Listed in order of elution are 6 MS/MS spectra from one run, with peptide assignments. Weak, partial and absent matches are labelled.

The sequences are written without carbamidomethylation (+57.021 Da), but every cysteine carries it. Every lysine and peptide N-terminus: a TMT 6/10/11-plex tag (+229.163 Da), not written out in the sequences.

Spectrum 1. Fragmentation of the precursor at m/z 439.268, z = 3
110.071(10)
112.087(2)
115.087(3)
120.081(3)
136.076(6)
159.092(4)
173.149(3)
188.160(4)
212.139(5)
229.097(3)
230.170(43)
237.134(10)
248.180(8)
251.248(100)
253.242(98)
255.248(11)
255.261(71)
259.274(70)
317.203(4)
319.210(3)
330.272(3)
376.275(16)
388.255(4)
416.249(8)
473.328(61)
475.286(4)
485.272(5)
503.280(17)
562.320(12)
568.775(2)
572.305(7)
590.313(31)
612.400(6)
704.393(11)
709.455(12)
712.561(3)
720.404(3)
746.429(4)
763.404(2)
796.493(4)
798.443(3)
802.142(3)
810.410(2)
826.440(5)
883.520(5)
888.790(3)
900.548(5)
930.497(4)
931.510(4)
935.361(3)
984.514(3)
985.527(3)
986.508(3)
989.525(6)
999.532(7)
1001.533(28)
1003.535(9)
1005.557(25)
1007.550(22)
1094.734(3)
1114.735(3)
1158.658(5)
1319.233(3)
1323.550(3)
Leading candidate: WSSPRPK, probability 85%
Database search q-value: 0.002
Measured neutral mass: 1314.782 Da
Peak assignments: imm R-NH3 (112.087) | imm W (159.092) | whole tag (230.170) | y1 (376.275) | a1 (388.255) | b1 (416.249) | y2 (473.328) | a2 (475.286) | b2-H2O (485.272) | b2 (503.280) | a3 (562.320) | b3-H2O (572.305) | b3 (590.313) | y3-NH3 (612.400) | y4-NH3 (709.455) | y5-NH3 (796.493) | b5-NH3 (826.440) | y6-NH3 (883.520) | y6 (900.548)

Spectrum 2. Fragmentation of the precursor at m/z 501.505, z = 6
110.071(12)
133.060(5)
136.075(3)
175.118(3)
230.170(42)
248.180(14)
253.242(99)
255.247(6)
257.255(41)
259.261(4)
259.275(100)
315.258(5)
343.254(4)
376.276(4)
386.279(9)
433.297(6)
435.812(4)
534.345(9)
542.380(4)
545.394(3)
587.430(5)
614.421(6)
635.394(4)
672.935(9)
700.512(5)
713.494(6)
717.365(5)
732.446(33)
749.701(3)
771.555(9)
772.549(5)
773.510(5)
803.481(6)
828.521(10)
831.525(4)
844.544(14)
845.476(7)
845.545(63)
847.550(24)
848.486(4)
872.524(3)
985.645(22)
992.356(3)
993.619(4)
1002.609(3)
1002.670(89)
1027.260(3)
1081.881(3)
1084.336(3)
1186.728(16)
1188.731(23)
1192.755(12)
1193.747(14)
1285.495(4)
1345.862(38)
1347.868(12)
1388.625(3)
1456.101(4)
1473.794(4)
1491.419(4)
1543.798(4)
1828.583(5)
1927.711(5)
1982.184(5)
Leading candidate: unknown
Measured neutral mass: 3002.986 Da

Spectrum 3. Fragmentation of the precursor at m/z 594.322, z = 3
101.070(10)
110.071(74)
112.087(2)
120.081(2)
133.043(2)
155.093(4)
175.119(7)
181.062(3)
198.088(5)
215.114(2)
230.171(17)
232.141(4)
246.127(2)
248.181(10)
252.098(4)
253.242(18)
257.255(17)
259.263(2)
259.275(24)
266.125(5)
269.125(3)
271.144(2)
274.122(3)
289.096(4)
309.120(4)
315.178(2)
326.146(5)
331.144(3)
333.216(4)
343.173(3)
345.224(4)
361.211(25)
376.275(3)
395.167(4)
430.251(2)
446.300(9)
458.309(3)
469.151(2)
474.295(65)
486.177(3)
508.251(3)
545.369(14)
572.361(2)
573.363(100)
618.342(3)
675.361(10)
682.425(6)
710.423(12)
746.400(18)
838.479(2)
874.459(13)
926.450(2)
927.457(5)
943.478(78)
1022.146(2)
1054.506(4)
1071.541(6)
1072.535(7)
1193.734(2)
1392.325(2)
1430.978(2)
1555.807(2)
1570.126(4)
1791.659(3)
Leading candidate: unassigned
Measured neutral mass: 1779.944 Da

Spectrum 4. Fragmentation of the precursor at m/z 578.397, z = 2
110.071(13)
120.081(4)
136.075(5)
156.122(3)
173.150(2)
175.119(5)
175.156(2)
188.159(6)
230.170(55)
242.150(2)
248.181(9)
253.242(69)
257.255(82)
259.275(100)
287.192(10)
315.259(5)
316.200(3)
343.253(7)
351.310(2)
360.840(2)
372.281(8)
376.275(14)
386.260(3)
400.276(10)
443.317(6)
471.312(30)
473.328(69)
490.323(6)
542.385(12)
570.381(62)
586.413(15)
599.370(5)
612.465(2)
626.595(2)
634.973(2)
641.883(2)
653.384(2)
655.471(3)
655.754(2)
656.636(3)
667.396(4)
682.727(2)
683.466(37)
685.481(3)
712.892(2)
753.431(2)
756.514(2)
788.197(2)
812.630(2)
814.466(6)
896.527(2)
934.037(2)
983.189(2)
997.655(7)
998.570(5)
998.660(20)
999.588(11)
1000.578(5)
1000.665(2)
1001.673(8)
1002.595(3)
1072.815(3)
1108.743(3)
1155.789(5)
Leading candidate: GALVIPK, probability 45% or GLAVIPK, probability 5%
Two adjacent residues could be the other way round.
Measured neutral mass: 1154.779 Da
Peak assignments for the leading candidate: whole tag (230.170) | b1 (287.192) | y1 (376.275) | a3 (443.317) | b3 (471.312) | y2 (473.328) | a4 (542.385) | b4 (570.381) | y3 (586.413) | a5 (655.471) | b5 (683.466) | y4 (685.481) | precursor (1155.789)

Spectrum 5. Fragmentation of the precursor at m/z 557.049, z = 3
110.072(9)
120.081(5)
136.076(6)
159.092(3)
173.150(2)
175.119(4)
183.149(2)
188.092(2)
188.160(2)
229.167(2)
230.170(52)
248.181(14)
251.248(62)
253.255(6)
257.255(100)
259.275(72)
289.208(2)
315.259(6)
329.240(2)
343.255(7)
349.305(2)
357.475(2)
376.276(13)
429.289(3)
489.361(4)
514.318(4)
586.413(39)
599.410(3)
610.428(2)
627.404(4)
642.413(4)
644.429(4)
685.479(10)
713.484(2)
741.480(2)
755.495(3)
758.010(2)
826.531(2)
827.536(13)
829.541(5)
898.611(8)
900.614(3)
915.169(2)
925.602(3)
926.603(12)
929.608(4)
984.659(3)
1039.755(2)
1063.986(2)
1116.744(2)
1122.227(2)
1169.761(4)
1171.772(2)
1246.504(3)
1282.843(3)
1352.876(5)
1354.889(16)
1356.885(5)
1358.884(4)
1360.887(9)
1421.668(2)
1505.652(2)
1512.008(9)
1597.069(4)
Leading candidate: IGNLKVPLK, probability 90%
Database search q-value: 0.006
Measured neutral mass: 1668.125 Da
Peak assignments: whole tag (230.170) | a1 (315.259) | b1 (343.255) | y1 (376.276) | y2 (489.361) | b3 (514.318) | y3 (586.413) | a4 (599.410) | b4 (627.404) | y4 (685.479) | b5 (984.659)

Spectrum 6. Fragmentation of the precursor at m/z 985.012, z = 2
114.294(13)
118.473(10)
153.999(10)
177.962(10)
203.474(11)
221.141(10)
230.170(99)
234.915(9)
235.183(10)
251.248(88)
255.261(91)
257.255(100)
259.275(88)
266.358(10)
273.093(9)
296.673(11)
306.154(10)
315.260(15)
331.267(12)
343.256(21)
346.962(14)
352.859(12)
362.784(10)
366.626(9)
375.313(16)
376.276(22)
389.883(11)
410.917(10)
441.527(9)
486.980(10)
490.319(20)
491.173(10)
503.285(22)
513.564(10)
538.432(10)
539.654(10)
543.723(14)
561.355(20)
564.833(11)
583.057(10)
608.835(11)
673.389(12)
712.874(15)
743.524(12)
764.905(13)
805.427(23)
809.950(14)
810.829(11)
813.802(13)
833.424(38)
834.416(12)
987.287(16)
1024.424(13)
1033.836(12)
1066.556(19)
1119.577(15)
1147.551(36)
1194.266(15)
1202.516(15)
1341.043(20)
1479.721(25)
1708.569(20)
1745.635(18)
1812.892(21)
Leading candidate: unknown
Measured neutral mass: 1968.009 Da

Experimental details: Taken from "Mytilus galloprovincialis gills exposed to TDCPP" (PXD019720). The origin of the sample is Mytilus galloprovincialis. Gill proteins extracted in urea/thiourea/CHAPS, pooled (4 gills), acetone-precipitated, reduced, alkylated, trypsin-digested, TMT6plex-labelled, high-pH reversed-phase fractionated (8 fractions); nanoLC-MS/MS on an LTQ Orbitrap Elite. The sample: run type: fraction series; material: gills; mixed conditions: control, solvent control (acetone) and TDCPP 10 µg/L at 7 and 28 days; extract: high pH reversed-phase peptide fraction; fraction: fraction 8. The enzyme used for digestion was trypsin. Note that the instrument was LTQ Orbitrap Elite.